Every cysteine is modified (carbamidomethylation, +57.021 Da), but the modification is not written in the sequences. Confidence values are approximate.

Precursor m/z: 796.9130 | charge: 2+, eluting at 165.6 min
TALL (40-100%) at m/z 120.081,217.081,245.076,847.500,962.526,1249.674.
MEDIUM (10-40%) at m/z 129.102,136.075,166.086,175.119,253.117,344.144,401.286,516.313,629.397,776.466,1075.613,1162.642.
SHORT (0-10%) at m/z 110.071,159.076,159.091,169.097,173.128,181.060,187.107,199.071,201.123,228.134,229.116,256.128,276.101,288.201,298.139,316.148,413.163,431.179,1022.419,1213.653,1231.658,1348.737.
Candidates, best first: {"DEVSSLDAFLDLIR": "almost certain"}
Mods: none | Chemical formula: C70H113N17O25 | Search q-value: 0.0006 | Protein match: Excitatory amino acid transporter 2 (Slc1a2, P43006)
Matched peaks:
imm. F: 120.08
int. VS-H2O: 169.10
int. SL-CO: 173.13
y_1+: 175.12
int. VS: 187.11
int. SL: 201.12
a_2+: 217.08
int. EV: 229.12
b_2+: 245.08
y_2+: 288.20
a_3+: 316.15
b_3+: 344.14
y_3+: 401.29
b_4-H2O+: 413.16
b_4+: 431.18
y_4+: 516.31
y_5+: 629.40
y_6+: 776.47
y_7+: 847.50
y_8+: 962.53
y_9+: 1075.61
y_10+: 1162.64
y_11-H2O+: 1231.66
y_11+: 1249.67
y_12+: 1348.74

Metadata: Derived from Mus musculus. Experimental condition: genotype: wild type. Digest: trypsin. MS2 spectra: HCD, acquired on Q Exactive Plus.